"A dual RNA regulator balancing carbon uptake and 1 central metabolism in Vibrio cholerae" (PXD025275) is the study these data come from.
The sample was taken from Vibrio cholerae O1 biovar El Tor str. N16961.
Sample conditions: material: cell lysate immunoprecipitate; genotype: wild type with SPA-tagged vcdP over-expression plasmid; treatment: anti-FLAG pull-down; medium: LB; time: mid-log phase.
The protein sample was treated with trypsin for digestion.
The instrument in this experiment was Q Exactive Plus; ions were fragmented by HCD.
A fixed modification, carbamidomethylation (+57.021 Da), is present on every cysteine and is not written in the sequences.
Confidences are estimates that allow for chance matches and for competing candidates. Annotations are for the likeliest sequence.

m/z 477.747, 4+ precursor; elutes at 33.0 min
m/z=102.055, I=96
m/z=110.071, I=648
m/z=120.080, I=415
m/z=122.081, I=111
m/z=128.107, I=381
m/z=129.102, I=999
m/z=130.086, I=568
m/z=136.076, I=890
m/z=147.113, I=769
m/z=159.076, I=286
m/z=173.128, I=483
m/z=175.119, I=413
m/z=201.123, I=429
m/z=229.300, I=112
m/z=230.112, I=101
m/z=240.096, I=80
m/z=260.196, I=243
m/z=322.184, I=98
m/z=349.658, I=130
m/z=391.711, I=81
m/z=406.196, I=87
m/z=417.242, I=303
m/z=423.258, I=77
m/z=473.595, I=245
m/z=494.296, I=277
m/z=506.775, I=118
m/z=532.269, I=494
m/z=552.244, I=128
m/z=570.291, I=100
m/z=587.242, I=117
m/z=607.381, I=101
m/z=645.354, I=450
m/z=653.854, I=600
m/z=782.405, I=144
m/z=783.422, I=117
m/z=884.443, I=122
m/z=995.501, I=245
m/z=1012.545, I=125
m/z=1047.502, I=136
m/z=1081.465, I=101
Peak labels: 175.12: y1 | 417.24: y3 | 532.27: y4 | 645.35: y5 | 782.41: y6 | 391.71: y6++ | 201.12: b2 | 173.13: a2 | 230.11: int TGA | 102.06: Imm-E | 110.07: Imm-H
ID: VTGATM[Oxidation]EHGLLHIDLER
Confidence: probable, 90%
Molecular formula: C81H134N24O27S; Theoretical neutral mass: 1906.9571 Da; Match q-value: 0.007; Taxon: Vibrio cholerae